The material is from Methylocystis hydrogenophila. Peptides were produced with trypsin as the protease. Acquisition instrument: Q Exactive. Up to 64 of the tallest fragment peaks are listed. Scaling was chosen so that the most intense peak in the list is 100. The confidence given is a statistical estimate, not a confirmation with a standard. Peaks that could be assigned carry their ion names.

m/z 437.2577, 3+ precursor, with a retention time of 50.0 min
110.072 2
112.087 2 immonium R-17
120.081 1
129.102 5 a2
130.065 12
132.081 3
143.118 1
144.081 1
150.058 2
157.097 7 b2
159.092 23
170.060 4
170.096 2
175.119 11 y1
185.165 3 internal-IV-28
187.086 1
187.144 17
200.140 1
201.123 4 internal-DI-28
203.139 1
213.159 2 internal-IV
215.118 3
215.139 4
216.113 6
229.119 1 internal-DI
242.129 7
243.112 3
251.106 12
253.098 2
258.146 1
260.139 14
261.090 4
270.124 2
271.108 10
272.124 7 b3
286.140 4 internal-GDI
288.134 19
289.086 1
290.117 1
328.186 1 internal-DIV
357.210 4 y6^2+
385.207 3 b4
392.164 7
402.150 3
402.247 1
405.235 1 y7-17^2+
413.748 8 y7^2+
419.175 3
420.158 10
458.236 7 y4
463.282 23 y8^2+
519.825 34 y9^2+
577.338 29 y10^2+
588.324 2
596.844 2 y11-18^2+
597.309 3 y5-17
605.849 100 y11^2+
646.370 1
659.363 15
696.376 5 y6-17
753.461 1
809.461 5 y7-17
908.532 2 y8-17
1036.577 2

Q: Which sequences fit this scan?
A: VGDIVLVRPGER (confident)